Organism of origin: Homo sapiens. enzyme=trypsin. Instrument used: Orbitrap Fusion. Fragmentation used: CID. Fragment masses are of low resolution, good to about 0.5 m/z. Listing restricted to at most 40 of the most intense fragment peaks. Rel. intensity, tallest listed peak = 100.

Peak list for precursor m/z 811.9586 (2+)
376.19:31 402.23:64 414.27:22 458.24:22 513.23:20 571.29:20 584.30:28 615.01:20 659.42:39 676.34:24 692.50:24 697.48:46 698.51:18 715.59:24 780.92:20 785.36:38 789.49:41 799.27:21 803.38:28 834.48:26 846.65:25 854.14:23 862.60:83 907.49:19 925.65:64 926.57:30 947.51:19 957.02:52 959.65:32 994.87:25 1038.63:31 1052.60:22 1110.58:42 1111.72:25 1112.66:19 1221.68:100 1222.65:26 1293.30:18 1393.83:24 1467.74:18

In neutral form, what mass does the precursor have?
1621.903 Da, from (m/z − 1.00728) × 2.

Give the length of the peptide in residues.
Number of residues: 12.

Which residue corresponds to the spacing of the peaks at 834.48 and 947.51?
Gap: 113.03 | Match: leucine or isoleucine (L/I) | Residue mass: 113.08

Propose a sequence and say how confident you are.
(tmt)-PSVYLGLFDINR
ID confidence: 99%
Next best: none

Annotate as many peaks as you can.
402.23  y3+
414.27  b2+
513.23  b3+
676.34  b4+
789.49  b5+
834.48  y7+
947.51  y8+
959.65  b7+
1110.58  y9+
1111.72  y9+ isotope
1221.68  b9+
1222.65  b9+ isotope

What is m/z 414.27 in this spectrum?
The signal at m/z 414.27 corresponds to b2+, namely the first 2 residues (PS), charge 1+.

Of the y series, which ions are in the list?
y3, y7, y8 and y9.

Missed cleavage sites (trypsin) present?
Zero.